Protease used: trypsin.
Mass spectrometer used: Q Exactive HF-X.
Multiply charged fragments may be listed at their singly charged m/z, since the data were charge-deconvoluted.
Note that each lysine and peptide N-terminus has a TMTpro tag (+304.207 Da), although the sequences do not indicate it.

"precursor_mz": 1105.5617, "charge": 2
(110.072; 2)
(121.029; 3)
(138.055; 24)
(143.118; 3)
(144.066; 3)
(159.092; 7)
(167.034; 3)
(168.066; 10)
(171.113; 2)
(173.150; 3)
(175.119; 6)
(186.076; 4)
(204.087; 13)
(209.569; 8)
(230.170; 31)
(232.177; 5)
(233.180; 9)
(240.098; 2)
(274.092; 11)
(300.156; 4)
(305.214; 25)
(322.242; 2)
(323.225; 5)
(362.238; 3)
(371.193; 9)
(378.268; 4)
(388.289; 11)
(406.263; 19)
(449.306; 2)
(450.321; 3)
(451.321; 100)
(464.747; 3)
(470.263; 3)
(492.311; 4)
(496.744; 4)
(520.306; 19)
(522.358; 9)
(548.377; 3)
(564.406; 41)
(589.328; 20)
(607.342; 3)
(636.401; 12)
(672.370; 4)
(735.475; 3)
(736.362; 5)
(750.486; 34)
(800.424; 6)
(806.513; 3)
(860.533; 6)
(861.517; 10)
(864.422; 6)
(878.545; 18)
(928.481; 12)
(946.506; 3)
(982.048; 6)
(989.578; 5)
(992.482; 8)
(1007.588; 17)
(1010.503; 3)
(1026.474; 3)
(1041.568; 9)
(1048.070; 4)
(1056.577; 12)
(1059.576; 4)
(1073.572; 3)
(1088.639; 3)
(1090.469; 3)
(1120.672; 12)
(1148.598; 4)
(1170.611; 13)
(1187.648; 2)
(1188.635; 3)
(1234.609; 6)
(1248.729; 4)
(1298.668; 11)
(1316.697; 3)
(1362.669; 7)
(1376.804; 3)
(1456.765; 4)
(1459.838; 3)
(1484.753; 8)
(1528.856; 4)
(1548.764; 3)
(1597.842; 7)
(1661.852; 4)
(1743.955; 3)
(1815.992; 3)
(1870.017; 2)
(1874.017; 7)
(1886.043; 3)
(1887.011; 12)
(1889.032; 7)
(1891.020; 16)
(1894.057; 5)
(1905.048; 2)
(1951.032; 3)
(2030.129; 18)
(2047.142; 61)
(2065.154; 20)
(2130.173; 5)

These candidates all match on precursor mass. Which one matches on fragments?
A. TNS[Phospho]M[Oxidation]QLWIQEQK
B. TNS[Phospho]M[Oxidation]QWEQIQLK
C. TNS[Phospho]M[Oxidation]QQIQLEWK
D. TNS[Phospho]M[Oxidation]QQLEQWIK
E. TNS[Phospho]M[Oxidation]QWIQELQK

D.

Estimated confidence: 99%
Interpreted peaks: 159.092 [imm(W)]; 305.214 [tag ion]; 371.193 [internal QLE]; 378.268 [a1]; 406.263 [b1]; 451.321 [y1]; 492.311 [a2]; 520.306 [b2]; 564.406 [y2]; 589.328 [b3-H3PO4]; 736.362 [b4-H3PO4]; 750.486 [y3]; 860.533 [y4-H2O]; 861.517 [y4-NH3]; 864.422 [b5-H3PO4]; 878.545 [y4]; 989.578 [y5-H2O]; 992.482 [b6-H3PO4]; 1007.588 [y5]; 1056.577 [p-H3PO4 2+]; 1073.572 [p-CH4SO 2+]; 1090.469 [b6]; 1120.672 [y6]; 1234.609 [b8-H3PO4]; 1248.729 [y7]; 1362.669 [b9-H3PO4]